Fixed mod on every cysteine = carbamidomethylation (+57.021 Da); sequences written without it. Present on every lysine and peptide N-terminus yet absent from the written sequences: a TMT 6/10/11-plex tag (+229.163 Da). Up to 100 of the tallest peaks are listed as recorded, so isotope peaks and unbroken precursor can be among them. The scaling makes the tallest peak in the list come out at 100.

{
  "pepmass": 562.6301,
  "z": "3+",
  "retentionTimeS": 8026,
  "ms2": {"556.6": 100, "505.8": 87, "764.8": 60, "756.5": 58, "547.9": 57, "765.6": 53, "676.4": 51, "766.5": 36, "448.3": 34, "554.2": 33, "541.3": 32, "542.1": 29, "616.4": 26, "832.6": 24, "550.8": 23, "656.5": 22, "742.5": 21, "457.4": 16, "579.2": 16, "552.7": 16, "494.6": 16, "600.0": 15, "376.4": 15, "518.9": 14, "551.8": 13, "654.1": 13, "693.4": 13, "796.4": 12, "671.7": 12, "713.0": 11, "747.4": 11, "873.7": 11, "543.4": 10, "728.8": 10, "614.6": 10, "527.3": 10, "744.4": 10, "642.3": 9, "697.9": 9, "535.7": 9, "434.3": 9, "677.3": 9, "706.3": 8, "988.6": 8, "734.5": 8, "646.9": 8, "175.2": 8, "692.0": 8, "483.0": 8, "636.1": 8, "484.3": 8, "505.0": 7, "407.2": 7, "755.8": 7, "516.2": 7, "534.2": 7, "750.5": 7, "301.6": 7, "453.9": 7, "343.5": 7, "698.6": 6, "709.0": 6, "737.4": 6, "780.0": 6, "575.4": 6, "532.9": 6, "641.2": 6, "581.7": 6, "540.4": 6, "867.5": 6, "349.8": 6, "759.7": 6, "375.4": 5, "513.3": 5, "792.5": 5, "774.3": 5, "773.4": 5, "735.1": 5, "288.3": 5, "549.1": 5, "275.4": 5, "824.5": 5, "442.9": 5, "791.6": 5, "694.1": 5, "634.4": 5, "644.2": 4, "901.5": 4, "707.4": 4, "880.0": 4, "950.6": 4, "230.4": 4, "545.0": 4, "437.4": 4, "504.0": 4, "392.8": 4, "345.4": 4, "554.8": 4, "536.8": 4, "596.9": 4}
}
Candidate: none found
Precursor neutral mass: 1684.868 Da

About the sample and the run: The sample under study is from Mus musculus. Sample details: strain: Diversity Outbred; material: heart; mixed in run: 10 mice of ages 6, 12 and 18 months, both sexes. The digest was prepared with trypsin. Fragment spectra were generated by CID and measured on Orbitrap Fusion. Fragment m/z values are accurate only to about 0.5.